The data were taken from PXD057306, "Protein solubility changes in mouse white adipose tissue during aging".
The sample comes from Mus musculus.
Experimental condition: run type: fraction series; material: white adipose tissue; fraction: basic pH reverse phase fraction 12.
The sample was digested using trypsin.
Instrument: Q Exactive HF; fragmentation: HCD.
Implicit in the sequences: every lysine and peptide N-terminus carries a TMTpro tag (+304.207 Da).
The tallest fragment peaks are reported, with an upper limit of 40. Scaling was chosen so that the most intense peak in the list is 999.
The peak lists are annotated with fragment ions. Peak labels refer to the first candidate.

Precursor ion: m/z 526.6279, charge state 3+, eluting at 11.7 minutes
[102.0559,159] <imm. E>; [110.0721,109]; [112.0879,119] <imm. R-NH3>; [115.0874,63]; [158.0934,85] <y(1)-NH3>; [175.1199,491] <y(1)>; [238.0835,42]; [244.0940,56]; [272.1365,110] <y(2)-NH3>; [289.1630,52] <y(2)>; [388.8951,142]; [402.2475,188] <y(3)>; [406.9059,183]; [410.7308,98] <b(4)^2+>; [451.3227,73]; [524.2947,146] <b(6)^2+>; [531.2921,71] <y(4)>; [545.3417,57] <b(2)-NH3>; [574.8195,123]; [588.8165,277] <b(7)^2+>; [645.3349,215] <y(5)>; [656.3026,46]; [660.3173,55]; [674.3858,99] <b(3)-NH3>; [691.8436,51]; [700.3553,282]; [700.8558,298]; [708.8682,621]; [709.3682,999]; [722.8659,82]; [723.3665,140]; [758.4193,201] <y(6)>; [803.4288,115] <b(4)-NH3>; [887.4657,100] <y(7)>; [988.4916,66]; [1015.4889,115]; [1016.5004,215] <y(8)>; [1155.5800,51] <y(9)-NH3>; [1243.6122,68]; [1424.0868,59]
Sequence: TREEINELNR 99%
Chemical formula: C59[13C]7H113N19[15N]2O23
Calculated mass: 1576.8494 Da
Error: +7.9 ppm
Bonds covered: 8 of 9